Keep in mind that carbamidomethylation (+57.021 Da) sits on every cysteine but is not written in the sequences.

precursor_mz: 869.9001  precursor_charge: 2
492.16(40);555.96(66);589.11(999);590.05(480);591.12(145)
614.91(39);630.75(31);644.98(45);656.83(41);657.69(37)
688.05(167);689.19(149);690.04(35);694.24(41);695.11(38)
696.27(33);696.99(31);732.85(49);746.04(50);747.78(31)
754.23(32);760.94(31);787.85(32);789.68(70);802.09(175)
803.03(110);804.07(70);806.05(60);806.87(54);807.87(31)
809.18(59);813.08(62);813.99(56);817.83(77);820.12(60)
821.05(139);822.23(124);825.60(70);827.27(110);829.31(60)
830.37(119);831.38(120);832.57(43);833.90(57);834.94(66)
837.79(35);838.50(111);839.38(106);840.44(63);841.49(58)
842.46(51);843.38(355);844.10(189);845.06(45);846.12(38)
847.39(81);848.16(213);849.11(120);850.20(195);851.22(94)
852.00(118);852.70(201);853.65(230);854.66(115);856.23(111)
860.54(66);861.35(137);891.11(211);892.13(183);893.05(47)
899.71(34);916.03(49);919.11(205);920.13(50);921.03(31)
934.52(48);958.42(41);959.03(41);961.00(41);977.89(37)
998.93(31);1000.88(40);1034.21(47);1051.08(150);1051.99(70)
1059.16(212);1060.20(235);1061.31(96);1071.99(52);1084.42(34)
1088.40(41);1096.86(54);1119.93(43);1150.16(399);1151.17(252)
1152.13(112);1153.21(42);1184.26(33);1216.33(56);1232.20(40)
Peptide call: [+42.0106]-AELAETYACVPSTER - 99%
Modified residues: acetylation on the N-terminus
Elemental formula: C73H115N19O28S
Monoisotopic mass: 1737.7880 Da
Share of listed intensity explained: 36%
Bond coverage: 5 of 14
Observed mass: 1737.786 Da
Order not shown by the fragments: A1-E5, T6-Y7, P11-R15
Fragment assignments: y5 at 589.11 | y6 at 688.05 | y7 at 848.16 | y8 at 919.11 | b5 at 555.96 | b7 at 820.12 | b8 at 891.11 | b9 at 1051.08 | b10 at 1150.16 | b7-H2O at 802.09 | y5 M+1 at 590.05 | b7-H2O M+1 at 803.03 | y7 M+1 at 849.11 | y8 M+1 at 920.13 | b9 M+1 at 1051.99 | b10 M+1 at 1151.17

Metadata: Protease for the digest: trypsin. Method used for fragmentation: CID. Low-resolution MS/MS; allow 0.5 m/z on fragment masses.